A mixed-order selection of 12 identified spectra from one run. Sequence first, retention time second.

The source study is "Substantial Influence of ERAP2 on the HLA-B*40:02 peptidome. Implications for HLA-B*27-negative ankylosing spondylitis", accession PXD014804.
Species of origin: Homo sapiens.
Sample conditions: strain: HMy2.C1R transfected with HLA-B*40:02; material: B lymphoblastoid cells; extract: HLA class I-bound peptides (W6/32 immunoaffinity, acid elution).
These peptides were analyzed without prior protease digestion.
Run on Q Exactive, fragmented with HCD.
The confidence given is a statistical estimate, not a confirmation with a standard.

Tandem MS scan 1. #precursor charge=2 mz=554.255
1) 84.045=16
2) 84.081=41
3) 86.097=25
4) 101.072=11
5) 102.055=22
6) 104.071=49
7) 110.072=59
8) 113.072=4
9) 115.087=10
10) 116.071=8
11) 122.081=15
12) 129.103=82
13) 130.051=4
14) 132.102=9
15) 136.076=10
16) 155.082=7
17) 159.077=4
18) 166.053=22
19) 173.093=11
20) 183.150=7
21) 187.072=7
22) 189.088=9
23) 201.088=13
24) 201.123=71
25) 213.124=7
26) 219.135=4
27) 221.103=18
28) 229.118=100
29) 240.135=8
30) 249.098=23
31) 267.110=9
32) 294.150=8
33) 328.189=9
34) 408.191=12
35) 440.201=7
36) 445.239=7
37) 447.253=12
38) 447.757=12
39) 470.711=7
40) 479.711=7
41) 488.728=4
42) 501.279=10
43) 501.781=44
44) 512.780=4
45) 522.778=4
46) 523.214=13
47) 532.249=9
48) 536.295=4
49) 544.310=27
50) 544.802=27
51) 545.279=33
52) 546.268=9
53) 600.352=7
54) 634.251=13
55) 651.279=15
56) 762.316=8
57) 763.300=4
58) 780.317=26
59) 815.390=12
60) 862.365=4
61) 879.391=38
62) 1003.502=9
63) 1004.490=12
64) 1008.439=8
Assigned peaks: 166.053 -> y1 +M[Oxidation], 294.150 -> y2 +K, 408.191 -> y3 +N, 523.214 -> y4 +D, 651.279 -> y5 +Q, 780.317 -> y6 +E, 879.391 -> y7 +V, 440.201 -> y7²⁺, 1008.439 -> y8 +E, 229.118 -> b2 +VE, 328.189 -> b3 +V, 634.251 -> y5-NH3, 762.316 -> y6-H2O, 763.300 -> y6-NH3, 815.390 -> y7-CH4SO, 862.365 -> y7-NH3, 201.123 -> a2, 84.045 -> Imm-E-H2O, 84.081 -> Imm-K-NH3, 101.072 -> Imm-Q, 102.055 -> Imm-E
Candidates, best first:
1. VEVEQDNKM[Oxidation], 99%
RT (min): 19.6

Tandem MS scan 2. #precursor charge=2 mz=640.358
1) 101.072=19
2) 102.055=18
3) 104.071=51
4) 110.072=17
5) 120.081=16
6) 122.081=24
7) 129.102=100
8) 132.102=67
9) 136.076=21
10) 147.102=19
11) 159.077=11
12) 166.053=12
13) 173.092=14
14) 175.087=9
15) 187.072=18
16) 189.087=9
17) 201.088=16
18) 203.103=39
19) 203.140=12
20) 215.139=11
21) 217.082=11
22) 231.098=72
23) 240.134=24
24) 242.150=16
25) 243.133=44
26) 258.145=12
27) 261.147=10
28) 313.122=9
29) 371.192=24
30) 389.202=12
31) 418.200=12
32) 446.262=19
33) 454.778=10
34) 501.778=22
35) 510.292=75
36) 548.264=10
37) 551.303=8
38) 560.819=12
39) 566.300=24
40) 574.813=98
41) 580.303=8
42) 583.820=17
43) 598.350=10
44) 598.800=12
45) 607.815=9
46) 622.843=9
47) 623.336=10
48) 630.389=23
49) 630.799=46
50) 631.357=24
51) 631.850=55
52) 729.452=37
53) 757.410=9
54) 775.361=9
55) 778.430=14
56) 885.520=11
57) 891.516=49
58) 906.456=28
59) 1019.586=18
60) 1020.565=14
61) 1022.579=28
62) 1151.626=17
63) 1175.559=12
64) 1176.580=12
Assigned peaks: 132.102 -> y1 +L, 261.147 -> y2 +E, 389.202 -> y3 +Q, 885.520 -> y7, 1022.579 -> y8 +H, 1151.626 -> y9 +E, 258.145 -> b2 +KE, 551.303 -> b4 +HR, 778.430 -> b6 +NL, 891.516 -> b7 +L, 446.262 -> b7²⁺, 1019.586 -> b8 +Q, 510.292 -> b8²⁺, 574.813 -> b9²⁺ +E, 243.133 -> y2-H2O, 371.192 -> y3-H2O, 598.350 -> y5-NH3, 240.134 -> b2-H2O, 501.778 -> b8-NH3²⁺, 566.300 -> b9-NH3²⁺, 631.357 -> precursor-H2O²⁺, 631.850 -> precursor-NH3²⁺, 242.150 -> int. LQ, 101.072 -> Imm-Q, 102.055 -> Imm-E, 110.072 -> Imm-H
Candidates, best first:
1. KEHRNLLQEL, 99%
RT (min): 55.8

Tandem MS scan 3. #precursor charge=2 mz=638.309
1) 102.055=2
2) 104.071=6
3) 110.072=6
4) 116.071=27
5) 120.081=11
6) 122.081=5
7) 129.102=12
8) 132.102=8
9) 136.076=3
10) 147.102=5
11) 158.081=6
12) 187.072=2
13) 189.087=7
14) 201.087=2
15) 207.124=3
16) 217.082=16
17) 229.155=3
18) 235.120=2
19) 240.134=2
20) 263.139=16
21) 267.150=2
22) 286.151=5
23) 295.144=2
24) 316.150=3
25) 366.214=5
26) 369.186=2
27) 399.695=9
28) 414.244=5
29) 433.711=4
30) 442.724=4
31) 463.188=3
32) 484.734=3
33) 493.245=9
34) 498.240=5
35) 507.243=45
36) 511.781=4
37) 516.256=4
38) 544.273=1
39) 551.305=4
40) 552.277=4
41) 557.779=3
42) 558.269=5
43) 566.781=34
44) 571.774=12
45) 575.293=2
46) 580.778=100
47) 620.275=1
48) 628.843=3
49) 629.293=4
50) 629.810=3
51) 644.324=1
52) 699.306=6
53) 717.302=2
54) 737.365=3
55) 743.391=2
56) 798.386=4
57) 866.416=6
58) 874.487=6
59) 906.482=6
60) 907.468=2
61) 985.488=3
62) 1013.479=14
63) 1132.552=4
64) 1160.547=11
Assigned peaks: 116.071 -> y1 +P, 263.139 -> y2 +F, 286.151 -> b2 +RE, 414.244 -> b3 +K, 551.305 -> b4 +H, 737.365 -> b6 +GE, 369.186 -> b6²⁺, 866.416 -> b7 +E, 433.711 -> b7²⁺, 1013.479 -> b8 +F, 507.243 -> b8²⁺, 1160.547 -> b9 +F, 580.778 -> b9²⁺, 498.240 -> b8-H2O²⁺, 571.774 -> b9-H2O²⁺, 985.488 -> a8, 1132.552 -> a9, 187.072 -> int. GE, 267.150 -> int. FF-CO, 295.144 -> int. FF, 102.055 -> Imm-E, 110.072 -> Imm-H, 120.081 -> Imm-F
Candidates, best first:
1. REKHGEEFFP, 99%
RT (min): 44.2

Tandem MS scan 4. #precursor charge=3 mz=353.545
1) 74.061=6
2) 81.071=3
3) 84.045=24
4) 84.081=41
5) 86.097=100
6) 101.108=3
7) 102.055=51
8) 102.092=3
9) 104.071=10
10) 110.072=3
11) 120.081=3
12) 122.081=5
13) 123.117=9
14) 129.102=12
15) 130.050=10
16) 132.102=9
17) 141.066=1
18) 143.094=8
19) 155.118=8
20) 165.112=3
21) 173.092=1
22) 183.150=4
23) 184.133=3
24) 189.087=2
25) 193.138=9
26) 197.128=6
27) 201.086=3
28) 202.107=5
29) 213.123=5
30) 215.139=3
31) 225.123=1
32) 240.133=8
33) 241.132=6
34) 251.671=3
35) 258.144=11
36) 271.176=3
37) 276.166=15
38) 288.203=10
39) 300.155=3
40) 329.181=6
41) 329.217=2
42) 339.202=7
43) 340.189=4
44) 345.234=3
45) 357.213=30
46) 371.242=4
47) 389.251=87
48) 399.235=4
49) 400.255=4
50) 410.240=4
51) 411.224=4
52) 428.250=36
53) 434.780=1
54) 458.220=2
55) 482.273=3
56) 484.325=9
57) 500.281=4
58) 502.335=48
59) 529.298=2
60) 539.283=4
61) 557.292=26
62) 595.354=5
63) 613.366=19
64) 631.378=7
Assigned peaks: 132.102 -> y1 +L, 288.203 -> y2 +R, 389.251 -> y3 +T, 502.335 -> y4 +L, 251.671 -> y4²⁺, 631.378 -> y5 +E, 258.144 -> b2 +KE, 357.213 -> b3 +V, 428.250 -> b4 +A, 557.292 -> b5 +E, 271.176 -> y2-NH3, 371.242 -> y3-H2O, 484.325 -> y4-H2O, 613.366 -> y5-H2O, 240.133 -> b2-H2O, 339.202 -> b3-H2O, 340.189 -> b3-NH3, 410.240 -> b4-H2O, 411.224 -> b4-NH3, 539.283 -> b5-H2O, 101.108 -> a1, 329.217 -> a3, 400.255 -> a4, 529.298 -> a5, 173.092 -> int. AE-CO, 197.128 -> int. LT-H2O, 201.086 -> int. AE, 215.139 -> int. LT, 300.155 -> int. EVA, 500.281 -> int. ELTR, 74.061 -> Imm-T, 84.045 -> Imm-E-H2O, 84.081 -> Imm-K-NH3, 86.097 -> Imm-L/I, 102.055 -> Imm-E
Candidates, best first:
1. KEVAELTRL, 99%
RT (min): 49.6

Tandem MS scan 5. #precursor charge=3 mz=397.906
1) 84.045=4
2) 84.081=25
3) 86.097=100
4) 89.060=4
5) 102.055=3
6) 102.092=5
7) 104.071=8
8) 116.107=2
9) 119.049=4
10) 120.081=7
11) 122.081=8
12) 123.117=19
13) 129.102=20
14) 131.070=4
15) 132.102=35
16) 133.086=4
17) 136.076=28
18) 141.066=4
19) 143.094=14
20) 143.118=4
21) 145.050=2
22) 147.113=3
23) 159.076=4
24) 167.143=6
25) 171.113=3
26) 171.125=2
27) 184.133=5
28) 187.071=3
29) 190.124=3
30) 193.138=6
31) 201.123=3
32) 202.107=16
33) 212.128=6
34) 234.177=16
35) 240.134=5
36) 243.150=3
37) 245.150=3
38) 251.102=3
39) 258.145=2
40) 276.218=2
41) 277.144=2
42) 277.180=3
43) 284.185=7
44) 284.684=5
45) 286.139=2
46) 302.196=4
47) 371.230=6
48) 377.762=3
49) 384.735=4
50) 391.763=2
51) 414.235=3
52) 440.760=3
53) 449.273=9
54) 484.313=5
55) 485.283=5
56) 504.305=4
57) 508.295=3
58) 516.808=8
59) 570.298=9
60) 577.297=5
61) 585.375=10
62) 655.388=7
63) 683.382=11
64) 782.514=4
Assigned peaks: 132.102 -> y1 +L, 258.145 -> b2 +KE, 371.230 -> b3 +I, 484.313 -> b4 +L, 782.514 -> b7 +KGL, 391.763 -> b7²⁺, 449.273 -> b8²⁺ +D, 240.134 -> b2-H2O, 440.760 -> b8-NH3²⁺, 286.139 -> int. GLD, 414.235 -> int. KGLD, 84.045 -> Imm-E-H2O, 84.081 -> Imm-K-NH3, 86.097 -> Imm-L/I, 102.055 -> Imm-E, 136.076 -> Imm-Y
Candidates, best first:
1. KEILKGLDYL, 99%
RT (min): 73.9

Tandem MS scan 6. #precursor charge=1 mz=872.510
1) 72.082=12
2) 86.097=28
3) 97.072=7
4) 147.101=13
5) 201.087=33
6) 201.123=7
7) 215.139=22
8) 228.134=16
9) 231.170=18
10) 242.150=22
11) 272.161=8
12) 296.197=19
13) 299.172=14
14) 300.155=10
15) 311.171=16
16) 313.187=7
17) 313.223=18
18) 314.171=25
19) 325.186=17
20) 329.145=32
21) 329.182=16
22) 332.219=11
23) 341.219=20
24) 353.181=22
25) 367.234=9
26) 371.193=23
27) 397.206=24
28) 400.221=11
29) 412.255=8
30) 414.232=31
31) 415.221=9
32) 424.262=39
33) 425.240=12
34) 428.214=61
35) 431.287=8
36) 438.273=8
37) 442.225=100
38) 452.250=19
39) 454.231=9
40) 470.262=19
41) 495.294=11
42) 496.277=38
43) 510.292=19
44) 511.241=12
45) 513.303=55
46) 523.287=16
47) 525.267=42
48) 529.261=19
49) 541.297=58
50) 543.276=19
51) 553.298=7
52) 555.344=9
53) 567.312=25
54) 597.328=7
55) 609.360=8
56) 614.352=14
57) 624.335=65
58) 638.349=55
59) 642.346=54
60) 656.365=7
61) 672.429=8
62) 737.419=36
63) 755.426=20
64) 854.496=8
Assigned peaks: 231.170 -> y2 +LV, 332.219 -> y3 +T, 431.287 -> y4 +V, 672.429 -> y7 +IGA, 201.087 -> b2 +AE, 314.171 -> b3 +I, 371.193 -> b4 +G, 541.297 -> b6 +AV, 642.346 -> b7 +T, 755.426 -> b8 +L, 353.181 -> b4-H2O, 523.287 -> b6-H2O, 624.335 -> b7-H2O, 737.419 -> b8-H2O, 513.303 -> a6, 614.352 -> a7, 854.496 -> precursor-H2O, 228.134 -> int. GAV, 242.150 -> int. IGA, 272.161 -> int. AVT, 300.155 -> int. EIG, 329.182 -> int. GAVT, 341.219 -> int. IGAV, 72.082 -> Imm-V, 86.097 -> Imm-L/I
Candidates, best first:
1. AEIGAVTLV, 99%
RT (min): 79.8

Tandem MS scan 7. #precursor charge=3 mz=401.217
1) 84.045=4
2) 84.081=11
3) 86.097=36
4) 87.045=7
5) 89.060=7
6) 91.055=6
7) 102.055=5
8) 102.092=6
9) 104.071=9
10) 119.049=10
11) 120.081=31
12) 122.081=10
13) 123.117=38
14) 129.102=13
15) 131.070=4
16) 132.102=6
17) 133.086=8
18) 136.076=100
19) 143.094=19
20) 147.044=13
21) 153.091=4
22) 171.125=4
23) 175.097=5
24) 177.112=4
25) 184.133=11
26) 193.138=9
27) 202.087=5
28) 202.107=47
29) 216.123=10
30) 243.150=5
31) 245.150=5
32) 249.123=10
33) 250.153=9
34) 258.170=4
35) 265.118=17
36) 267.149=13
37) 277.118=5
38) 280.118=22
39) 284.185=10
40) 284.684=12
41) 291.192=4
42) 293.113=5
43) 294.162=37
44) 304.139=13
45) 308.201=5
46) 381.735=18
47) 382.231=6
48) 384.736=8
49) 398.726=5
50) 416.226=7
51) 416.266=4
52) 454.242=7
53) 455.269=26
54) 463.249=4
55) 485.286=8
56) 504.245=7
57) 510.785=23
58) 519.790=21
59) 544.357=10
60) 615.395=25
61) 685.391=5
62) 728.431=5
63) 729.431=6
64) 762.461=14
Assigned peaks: 132.102 -> y1 +L, 416.266 -> y3 +RQ, 544.357 -> y4 +K, 615.395 -> y5 +A, 308.201 -> y5²⁺, 762.461 -> y6 +F, 381.735 -> y6²⁺, 455.269 -> y7²⁺ +F, 519.790 -> y8²⁺ +E, 293.113 -> b2 +YE, 510.785 -> y8-H2O²⁺, 265.118 -> a2, 249.123 -> int. EF-CO, 277.118 -> int. EF, 84.045 -> Imm-E-H2O, 84.081 -> Imm-K-NH3, 86.097 -> Imm-L/I, 102.055 -> Imm-E, 120.081 -> Imm-F, 136.076 -> Imm-Y
Candidates, best first:
1. YEFFAKRQL, 99%
RT (min): 63.1

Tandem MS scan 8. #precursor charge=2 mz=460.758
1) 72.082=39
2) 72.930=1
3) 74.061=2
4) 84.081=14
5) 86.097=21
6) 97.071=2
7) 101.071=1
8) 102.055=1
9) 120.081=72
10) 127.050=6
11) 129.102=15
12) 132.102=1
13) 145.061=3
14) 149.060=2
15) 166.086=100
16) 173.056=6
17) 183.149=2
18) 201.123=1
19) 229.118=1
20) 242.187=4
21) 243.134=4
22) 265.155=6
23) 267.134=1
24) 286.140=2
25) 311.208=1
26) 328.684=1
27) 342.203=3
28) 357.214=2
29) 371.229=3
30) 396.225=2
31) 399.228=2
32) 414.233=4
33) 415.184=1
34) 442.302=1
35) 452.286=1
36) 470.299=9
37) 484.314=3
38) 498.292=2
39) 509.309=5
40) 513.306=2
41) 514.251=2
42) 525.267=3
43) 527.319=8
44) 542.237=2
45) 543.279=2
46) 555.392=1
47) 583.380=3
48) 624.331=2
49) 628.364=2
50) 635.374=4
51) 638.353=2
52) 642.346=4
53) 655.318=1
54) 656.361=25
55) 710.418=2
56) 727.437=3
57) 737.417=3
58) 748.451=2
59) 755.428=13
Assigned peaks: 166.086 -> y1 +F, 265.155 -> y2 +V, 635.374 -> y5 +KIE, 173.056 -> b2 +GD, 286.140 -> b3 +I, 414.233 -> b4 +K, 527.319 -> b5 +I, 656.361 -> b6 +E, 328.684 -> b6²⁺, 755.428 -> b7 +V, 396.225 -> b4-H2O, 509.309 -> b5-H2O, 638.353 -> b6-H2O, 737.417 -> b7-H2O, 145.061 -> a2, 628.364 -> a6, 727.437 -> a7, 201.123 -> int. DI-CO, 229.118 -> int. DI, 242.187 -> int. IK, 243.134 -> int. IE, 342.203 -> int. IEV, 357.214 -> int. DIK, 371.229 -> int. KIE, 470.299 -> int. DIKI, 484.314 -> int. IKIE, 72.082 -> Imm-V, 84.081 -> Imm-K-NH3, 86.097 -> Imm-L/I, 102.055 -> Imm-E, 120.081 -> Imm-F
Candidates, best first:
1. GDIKIEVF, 99%
RT (min): 77.1

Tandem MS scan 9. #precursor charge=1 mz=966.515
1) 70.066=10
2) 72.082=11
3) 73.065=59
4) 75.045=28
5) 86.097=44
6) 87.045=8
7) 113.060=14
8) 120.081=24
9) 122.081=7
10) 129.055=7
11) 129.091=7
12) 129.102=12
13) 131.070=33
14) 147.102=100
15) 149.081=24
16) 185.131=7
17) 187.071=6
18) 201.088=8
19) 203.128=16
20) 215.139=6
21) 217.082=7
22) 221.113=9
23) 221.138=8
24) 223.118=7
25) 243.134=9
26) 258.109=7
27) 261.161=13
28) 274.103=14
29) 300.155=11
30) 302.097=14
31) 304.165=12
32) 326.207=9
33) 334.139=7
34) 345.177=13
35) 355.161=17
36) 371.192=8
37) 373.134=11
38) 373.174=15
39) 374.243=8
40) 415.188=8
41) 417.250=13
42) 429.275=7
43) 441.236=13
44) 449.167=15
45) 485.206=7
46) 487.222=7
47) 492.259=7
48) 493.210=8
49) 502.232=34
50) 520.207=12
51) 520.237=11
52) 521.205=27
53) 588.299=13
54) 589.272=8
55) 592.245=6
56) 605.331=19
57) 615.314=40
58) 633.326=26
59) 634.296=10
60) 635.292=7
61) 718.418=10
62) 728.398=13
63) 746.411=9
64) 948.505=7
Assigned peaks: 221.113 -> y2 +TT, 217.082 -> b2 +SE, 274.103 -> b3 +G, 373.174 -> b4 +V, 520.237 -> b5 +F, 633.326 -> b6 +L, 746.411 -> b7 +L, 429.275 -> y4-H2O, 355.161 -> b4-H2O, 502.232 -> b5-H2O, 615.314 -> b6-H2O, 728.398 -> b7-H2O, 345.177 -> a4, 605.331 -> a6, 718.418 -> a7, 948.505 -> precursor-H2O, 304.165 -> int. GVF, 374.243 -> int. FLL, 417.250 -> int. GVFL, 72.082 -> Imm-V, 86.097 -> Imm-L/I, 120.081 -> Imm-F
Candidates, best first:
1. SEGVFLLTT, 99%
RT (min): 89.6

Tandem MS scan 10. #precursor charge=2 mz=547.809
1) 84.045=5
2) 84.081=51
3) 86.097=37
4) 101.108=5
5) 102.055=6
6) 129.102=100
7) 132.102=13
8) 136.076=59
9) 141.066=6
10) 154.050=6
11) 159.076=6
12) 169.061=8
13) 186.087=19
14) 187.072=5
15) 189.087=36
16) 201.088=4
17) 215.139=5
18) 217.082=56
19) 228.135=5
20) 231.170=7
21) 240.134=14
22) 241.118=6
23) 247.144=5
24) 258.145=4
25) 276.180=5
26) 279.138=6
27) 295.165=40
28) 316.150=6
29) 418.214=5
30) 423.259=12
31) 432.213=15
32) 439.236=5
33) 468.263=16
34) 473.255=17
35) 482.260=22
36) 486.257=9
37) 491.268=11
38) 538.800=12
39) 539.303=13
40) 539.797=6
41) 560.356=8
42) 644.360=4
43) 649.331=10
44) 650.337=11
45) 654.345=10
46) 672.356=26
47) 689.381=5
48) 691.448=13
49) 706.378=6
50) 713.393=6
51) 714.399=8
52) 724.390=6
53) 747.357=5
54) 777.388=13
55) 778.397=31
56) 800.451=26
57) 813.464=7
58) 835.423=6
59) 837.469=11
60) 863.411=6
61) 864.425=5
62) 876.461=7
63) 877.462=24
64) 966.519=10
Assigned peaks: 132.102 -> y1 +L, 295.165 -> y2 +Y, 423.259 -> y3 +K, 724.390 -> y6 +DSV, 837.469 -> y7 +I, 966.519 -> y8 +E, 258.145 -> b2 +KE, 486.257 -> b4 +ID, 672.356 -> b6 +SV, 800.451 -> b7 +K, 482.260 -> b8²⁺ +Y, 706.378 -> y6-H2O, 240.134 -> b2-H2O, 241.118 -> b2-NH3, 654.345 -> b6-H2O, 473.255 -> b8-H2O²⁺, 101.108 -> a1, 644.360 -> a6, 538.800 -> precursor-H2O²⁺, 539.303 -> precursor-NH3²⁺, 84.045 -> Imm-E-H2O, 84.081 -> Imm-K-NH3, 86.097 -> Imm-L/I, 102.055 -> Imm-E, 136.076 -> Imm-Y
Candidates, best first:
1. KEIDSVKYL, 99%
Likely co-fragmented peptide: SEVQDRVM[Oxidation]L, charge 2, m/z 546.77; its peaks: 217.082 -> b2, 279.138 -> y2, 316.150 -> b3, 649.331 -> y5, 777.388 -> y6, 876.461 -> y7
RT (min): 51.4

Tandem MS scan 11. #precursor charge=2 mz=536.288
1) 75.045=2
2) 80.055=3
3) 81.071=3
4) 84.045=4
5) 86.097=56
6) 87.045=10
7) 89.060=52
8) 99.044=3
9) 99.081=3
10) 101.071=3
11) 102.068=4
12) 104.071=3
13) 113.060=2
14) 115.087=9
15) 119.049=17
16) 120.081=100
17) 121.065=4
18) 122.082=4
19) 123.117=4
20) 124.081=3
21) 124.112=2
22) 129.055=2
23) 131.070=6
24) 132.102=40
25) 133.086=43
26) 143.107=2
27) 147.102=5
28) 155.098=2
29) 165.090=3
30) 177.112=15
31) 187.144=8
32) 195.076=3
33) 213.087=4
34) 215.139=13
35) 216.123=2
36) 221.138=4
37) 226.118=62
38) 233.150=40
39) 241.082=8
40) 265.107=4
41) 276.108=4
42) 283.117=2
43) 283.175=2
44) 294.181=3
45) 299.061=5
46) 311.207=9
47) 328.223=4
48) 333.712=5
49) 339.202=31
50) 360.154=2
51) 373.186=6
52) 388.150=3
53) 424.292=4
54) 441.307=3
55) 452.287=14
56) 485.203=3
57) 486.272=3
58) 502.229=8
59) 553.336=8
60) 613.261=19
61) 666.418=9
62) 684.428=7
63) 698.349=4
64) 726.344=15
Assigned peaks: 132.102 -> y1 +L, 233.150 -> y2 +T, 684.428 -> y6, 241.082 -> b2 +[Gln->pyro-Glu]-QE, 388.150 -> b3 +F, 485.203 -> b4 +P, 613.261 -> b5 +Q, 726.344 -> b6 +I, 215.139 -> y2-H2O, 328.223 -> y3-H2O, 441.307 -> y4-H2O, 666.418 -> y6-H2O, 84.045 -> a1, 213.087 -> a2, 360.154 -> a3, 698.349 -> a6, 226.118 -> int. PQ, 339.202 -> int. PQI, 373.186 -> int. FPQ, 452.287 -> int. PQIL, 486.272 -> int. FPQI, 502.229 -> int. EFPQ, 553.336 -> int. PQILT, 86.097 -> Imm-L/I, 101.071 -> Imm-Q, 120.081 -> Imm-F
Candidates, best first:
1. [Gln->pyro-Glu]-QEFPQILTL, 99%
RT (min): 124.0

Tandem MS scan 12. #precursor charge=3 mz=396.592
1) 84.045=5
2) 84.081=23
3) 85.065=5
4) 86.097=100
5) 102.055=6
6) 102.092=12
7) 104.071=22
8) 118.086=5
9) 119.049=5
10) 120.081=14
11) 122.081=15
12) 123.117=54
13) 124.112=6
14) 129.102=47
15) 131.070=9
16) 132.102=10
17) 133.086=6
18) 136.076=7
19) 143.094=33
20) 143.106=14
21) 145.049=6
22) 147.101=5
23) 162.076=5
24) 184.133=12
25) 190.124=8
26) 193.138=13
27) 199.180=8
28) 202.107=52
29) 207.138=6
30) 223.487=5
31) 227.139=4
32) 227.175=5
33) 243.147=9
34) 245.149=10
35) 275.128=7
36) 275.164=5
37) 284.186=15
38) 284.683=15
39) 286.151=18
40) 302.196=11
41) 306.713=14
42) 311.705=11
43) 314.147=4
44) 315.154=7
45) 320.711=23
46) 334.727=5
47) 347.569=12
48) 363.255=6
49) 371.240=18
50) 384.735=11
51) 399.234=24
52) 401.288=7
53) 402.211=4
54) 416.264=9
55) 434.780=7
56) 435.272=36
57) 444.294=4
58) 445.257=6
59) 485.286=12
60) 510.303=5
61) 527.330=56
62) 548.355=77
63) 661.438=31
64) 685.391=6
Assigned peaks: 435.272 -> y3 +LRF, 548.355 -> y4 +L, 661.438 -> y5 +I, 286.151 -> b2 +RE, 399.234 -> b3 +I, 527.330 -> b4 +K, 320.711 -> b5²⁺ +I, 510.303 -> b4-NH3, 311.705 -> b5-H2O²⁺, 371.240 -> a3, 199.180 -> int. IL-CO, 227.175 -> int. IL, 84.045 -> Imm-E-H2O, 84.081 -> Imm-K-NH3, 86.097 -> Imm-L/I, 102.055 -> Imm-E, 120.081 -> Imm-F
Candidates, best first:
1. REIKILLRF, 99%
RT (min): 72.8